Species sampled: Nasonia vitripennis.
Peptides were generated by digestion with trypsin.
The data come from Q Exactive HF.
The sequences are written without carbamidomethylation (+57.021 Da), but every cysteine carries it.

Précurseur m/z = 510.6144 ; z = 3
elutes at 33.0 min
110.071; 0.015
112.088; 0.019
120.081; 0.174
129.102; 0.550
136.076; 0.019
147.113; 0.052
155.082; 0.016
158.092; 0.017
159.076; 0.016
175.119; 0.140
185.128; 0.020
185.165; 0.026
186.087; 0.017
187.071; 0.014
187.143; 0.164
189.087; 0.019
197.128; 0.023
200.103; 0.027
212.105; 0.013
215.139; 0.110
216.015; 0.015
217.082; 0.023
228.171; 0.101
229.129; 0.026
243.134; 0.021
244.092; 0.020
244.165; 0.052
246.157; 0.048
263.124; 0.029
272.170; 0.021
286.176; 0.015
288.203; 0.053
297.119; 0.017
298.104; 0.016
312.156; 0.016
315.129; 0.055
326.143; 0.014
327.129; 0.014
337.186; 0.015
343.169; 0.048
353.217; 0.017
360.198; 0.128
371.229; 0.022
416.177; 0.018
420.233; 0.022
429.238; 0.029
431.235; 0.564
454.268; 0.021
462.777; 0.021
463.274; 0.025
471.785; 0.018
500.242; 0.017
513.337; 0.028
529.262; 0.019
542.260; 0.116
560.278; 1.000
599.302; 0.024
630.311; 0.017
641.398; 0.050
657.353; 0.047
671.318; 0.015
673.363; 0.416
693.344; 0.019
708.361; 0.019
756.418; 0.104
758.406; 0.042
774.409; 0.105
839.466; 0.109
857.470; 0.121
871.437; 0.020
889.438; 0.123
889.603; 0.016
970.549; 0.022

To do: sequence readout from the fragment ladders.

Precursor (3+) at m/z 510.6144: neutral mass 1528.821 Da.

y series from the C-terminal end, starting value H2O + H+ (19.018):
y1 175.119: +156.101 = R
y2 246.157: +71.038 = A
y3 360.198: +114.041 = N
y4 431.235: +71.037 = A
y5 560.278: +129.043 = E
y6 673.363: +113.085 = L/I
y7 774.409: +101.046 = T
y8 889.438: +115.029 = D
From the last y ion to the whole peptide (MH+): 640.39 = a stretch that the mass alone does not identify

b ions in order from the N-terminus, measured from a proton (1.007):
b2 228.171: +227.164 = possibly K + V
b? 513.337: +285.166 = possibly V + W
b? 641.398: +128.061 = Q
b? 756.418: +115.020 = D
b? 857.470: +101.052 = T
b? 970.549: +113.079 = L/I

Together the steps give (227.164 Da)(285.166 Da)QDTLEANAR, with each open stretch written as its mass. Read L as L or I.

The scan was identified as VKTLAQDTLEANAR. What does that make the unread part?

- VK: calculated 227.163, observed 227.164
- TLA: calculated 285.169, observed 285.166
Whole peptide: calculated 1528.821 Da, measured 1528.821.

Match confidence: fairly confident
Peak labels: R-NH3 immonium (112.09), y(1)-NH3 (158.09), y(1) (175.12), internal LA (185.13), internal AN (186.09), internal TL-CO (187.14), internal DT-CO (189.09), internal TL-H2O (197.13), internal AQ (200.10), internal TL (215.14), internal DT (217.08), b(2) (228.17), y(2)-NH3 (229.13), internal LE (243.13), internal QD (244.09), y(2) (246.16), internal TLA (286.18), internal AQD (315.13), y(6)++ (337.19), y(3)-NH3 (343.17), y(3) (360.20), internal AQDT (416.18), b(8)-H2O++ (420.23), b(8)++ (429.24), y(4) (431.24), y(9)-H2O++ (500.24), b(5) (513.34), y(5)-H2O (542.26), y(5) (560.28), b(6) (641.40), y(6) (673.36), b(7) (756.42), y(7) (774.41), b(8)-H2O (839.47), b(8) (857.47), y(8)-H2O (871.44), y(8) (889.44), b(9) (970.55)